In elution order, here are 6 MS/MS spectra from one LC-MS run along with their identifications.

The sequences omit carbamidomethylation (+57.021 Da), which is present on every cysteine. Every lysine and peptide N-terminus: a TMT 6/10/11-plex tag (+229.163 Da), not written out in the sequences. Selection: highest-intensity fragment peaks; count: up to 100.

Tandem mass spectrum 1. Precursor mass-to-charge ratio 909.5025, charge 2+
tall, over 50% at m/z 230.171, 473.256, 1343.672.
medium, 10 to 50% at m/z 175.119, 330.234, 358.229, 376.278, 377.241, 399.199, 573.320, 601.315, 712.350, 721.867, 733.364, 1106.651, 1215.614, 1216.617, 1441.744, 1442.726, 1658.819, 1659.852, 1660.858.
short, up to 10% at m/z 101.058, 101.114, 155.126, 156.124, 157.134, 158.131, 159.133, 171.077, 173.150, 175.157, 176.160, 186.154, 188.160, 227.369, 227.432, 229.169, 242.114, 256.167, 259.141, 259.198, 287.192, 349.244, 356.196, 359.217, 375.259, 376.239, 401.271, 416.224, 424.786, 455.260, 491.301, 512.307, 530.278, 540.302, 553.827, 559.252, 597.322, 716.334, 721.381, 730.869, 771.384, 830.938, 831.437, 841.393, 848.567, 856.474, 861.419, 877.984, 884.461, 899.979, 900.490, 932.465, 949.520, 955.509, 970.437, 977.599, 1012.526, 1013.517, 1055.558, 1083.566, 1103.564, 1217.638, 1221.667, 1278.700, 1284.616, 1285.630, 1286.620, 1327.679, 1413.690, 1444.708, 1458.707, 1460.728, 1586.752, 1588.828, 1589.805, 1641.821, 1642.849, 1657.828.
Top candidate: FYGDEEKDK, 0.99
Elemental formula: C74[13C]12H131N14[15N]3O25
Cleavages seen: 8 of 8
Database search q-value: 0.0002
Order taken from the database: none
Annotated peaks:
intact tag	230.171
a1	349.244
y1	376.278
b1	377.241
y2	491.301
a2	512.307
b2	540.302
y5 2+	553.827
b3	597.322
b4	712.350
y8 2+	721.381
b8 2+	721.867
b5	841.393
y3	848.567
precursor-H2O 2+	900.490
b6	970.437
y4	977.599
y5	1106.651
y6	1221.667
y7	1278.700
b7	1327.679
y8	1441.744
b8	1442.726

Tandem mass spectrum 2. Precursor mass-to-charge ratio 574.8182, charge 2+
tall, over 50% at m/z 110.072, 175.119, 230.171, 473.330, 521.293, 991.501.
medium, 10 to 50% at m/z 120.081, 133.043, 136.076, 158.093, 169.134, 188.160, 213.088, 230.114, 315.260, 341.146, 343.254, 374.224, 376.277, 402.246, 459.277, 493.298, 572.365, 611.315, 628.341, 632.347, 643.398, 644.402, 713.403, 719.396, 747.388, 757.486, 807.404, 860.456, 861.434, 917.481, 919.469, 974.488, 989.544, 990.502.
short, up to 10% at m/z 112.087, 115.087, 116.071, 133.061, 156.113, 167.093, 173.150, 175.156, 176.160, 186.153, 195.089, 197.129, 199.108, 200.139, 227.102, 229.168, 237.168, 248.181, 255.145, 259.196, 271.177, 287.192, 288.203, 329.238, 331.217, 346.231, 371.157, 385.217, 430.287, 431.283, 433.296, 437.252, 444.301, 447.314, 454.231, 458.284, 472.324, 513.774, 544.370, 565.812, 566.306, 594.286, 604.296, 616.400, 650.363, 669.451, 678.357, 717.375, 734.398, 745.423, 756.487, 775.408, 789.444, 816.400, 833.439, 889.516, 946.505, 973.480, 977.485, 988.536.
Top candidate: GSFPENLR, 0.99
Elemental formula: C48[13C]4H82N13[15N]O15
Cleavages seen: 6 of 7
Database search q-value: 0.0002
Order taken from the database: P4-E5
Annotated peaks:
R-NH3 immonium	112.087
F immonium	120.081
y1-NH3	158.093
y1	175.119
intact tag	230.171
a1	259.196
y2-NH3	271.177
b1	287.192
y2	288.203
PEN internal	341.146
a2	346.231
b2	374.224
y3-NH3	385.217
y3	402.246
PENL internal	454.231
a3	493.298
b3	521.293
precursor-H2O 2+	565.812
precursor-NH3 2+	566.306
y5-NH3	611.315
y5	628.341
a5	719.396
b5	747.388
y6	775.408
a6	833.439
b6	861.434
Likely co-fragmented peptide: ISSDLDGHPVPK, 3+, precursor 575.00. Ions: y1 376.277, b2 430.287, y2 473.330, b4 632.347, y4 669.451, b6 860.456, b7 917.481

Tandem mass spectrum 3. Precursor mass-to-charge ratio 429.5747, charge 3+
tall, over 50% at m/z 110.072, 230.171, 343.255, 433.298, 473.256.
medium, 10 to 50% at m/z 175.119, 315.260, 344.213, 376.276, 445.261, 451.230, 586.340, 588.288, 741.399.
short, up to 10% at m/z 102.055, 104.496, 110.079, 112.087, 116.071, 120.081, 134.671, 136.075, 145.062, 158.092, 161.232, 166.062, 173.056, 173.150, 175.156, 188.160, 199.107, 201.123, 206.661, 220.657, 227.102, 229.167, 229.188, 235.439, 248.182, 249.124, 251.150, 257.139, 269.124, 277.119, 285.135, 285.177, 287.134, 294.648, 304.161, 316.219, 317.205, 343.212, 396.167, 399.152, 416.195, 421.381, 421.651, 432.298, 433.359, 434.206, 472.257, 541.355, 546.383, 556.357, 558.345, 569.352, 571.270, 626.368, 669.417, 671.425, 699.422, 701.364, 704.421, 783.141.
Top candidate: NELLHFER, 0.99
Elemental formula: C55[13C]4H92N15[15N]O16
Cleavages seen: 7 of 7
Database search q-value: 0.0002
Order taken from the database: none
Annotated peaks:
E immonium	102.055
H immonium	110.072
R-NH3 immonium	112.087
F immonium	120.081
y1-NH3	158.092
y1	175.119
intact tag	230.171
FE-CO internal	249.124
LH internal	251.150
HF-CO internal	257.139
FE internal	277.119
HF internal	285.135
y2-NH3	287.134
y4 2+	294.648
y2	304.161
a1	316.219
b1	344.213
y3-NH3	434.206
a2	445.261
y3	451.230
y7 2+	472.257
b2	473.256
a3	558.345
b3	586.340
y4	588.288
a4	671.425
b4	699.422

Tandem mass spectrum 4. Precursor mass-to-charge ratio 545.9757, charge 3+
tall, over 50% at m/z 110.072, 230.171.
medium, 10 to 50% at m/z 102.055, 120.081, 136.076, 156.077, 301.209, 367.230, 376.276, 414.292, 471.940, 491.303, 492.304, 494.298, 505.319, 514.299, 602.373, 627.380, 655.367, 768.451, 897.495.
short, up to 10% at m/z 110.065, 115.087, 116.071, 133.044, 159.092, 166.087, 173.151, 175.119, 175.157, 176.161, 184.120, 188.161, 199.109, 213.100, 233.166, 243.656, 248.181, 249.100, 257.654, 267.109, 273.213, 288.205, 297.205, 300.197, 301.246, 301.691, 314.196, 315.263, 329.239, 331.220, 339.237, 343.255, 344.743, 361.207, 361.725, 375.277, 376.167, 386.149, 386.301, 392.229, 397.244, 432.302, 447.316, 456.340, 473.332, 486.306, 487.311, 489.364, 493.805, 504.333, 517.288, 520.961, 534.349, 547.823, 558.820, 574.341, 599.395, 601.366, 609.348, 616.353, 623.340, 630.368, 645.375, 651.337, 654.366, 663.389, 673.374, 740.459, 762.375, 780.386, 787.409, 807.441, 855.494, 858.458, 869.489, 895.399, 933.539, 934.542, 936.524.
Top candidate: VYYLEHPEK, 0.99
Elemental formula: C72[13C]8H120N14[15N]2O20
Cleavages seen: 8 of 8
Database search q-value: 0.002
Order taken from the database: none
Annotated peaks:
E immonium	102.055
H immonium	110.072
Y immonium	136.076
intact tag	230.171
EH-H2O internal	249.100
EH internal	267.109
a1	301.246
y3 2+	301.691
b1	329.239
y1	376.276
y2-H2O	487.311
b2	492.304
y2	505.319
y3	602.373
b3	655.367
a4	740.459
b4	768.451
b5	897.495

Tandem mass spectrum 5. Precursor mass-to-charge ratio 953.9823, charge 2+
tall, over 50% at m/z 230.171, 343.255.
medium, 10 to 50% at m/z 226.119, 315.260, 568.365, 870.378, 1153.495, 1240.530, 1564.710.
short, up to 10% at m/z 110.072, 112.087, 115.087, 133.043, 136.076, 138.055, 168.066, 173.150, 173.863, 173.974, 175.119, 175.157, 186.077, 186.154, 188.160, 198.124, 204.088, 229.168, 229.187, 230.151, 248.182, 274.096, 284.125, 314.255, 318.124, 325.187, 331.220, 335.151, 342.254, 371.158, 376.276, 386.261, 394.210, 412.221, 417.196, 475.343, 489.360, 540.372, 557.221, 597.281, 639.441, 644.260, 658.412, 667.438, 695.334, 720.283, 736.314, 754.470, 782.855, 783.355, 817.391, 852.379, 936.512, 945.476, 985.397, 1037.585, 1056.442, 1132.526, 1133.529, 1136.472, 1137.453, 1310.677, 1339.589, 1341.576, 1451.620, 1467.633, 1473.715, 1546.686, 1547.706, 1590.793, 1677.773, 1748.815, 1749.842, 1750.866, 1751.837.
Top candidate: LPQVSPADSGEYVCR, 0.99
Elemental formula: C79[13C]4H132N21[15N]O27S
Cleavages seen: 12 of 14
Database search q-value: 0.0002
Order taken from the database: G10-E11, Y12-V13
Annotated peaks:
R-NH3 immonium	112.087
C(cam) immonium	133.043
Y immonium	136.076
y1	175.119
PQ-CO internal	198.124
PQ internal	226.119
intact tag	230.171
PAD internal	284.125
a1	315.260
y2-NH3	318.124
PQV internal	325.187
y2	335.151
b1	343.255
SPAD internal	371.158
PQVS internal	412.221
y3-NH3	417.196
a3	540.372
PADSGE internal	557.221
b3	568.365
y4	597.281
a4	639.441
b4	667.438
b5	754.470
y14 2+	782.855
y6	783.355
y7-H2O	852.379
y7	870.378
precursor-NH3 2+	945.476
y8	985.397
b8	1037.585
y9	1056.442
y10-NH3	1136.472
y10	1153.495
y11	1240.530
b11	1310.677
y12	1339.589
y13	1467.633
y14-H2O	1546.686
y14	1564.710

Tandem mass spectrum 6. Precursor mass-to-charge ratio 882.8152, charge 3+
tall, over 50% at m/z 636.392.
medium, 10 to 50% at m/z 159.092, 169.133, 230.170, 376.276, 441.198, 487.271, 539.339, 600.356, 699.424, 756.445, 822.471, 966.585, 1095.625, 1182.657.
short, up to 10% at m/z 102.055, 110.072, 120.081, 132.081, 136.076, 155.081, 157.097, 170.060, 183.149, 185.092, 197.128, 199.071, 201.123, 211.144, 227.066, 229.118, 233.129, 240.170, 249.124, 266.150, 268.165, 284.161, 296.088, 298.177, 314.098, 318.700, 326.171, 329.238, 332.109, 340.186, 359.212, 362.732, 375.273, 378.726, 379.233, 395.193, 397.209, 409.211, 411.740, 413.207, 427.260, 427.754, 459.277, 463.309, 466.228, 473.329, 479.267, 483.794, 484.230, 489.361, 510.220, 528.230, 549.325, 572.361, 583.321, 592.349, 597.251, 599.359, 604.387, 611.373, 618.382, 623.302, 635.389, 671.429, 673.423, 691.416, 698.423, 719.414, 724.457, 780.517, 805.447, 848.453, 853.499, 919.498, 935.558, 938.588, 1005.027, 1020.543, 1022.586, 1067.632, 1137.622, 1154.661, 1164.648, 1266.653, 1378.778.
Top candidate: VPANLENVGFEVQTAEDDLK, 0.90
Elemental formula: C111[13C]8H190N26[15N]2O39
Cleavages seen: 11 of 19
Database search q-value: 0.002
Order taken from the database: P2-N4, N7-Q13
Annotated peaks:
E immonium	102.055
F immonium	120.081
intact tag	230.170
b1	329.238
y1	376.276
y2	489.361
y3	604.387
b4	611.373
y4	719.414
b5	724.457
y5	848.453
b6	853.499
y6	919.498
y7	1020.543
Likely co-fragmented peptide: EQIVGPLESPVEDSLWPYK, 3+, precursor 882.15. Ions: b2 487.271, y2 539.339, b3 600.356, y3 636.392, b4 699.424, b5 756.445, y4 822.471, y5 935.558, b7 966.585, y6 1022.586, b8 1095.625, y7 1137.622, b9 1182.657, y8 1266.653, b11 1378.778

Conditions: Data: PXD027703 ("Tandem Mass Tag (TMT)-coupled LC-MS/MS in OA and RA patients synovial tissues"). Material from Homo sapiens was analysed. Experimental condition: run type: fraction series; material: synovial tissue; mixed groups: rheumatoid arthritis pools and osteoarthritis pools; extract: high pH reversed-phase peptide fraction. Proteins were subjected to digestion with trypsin. Peptides were fragmented with HCD and the spectra were recorded on Q Exactive.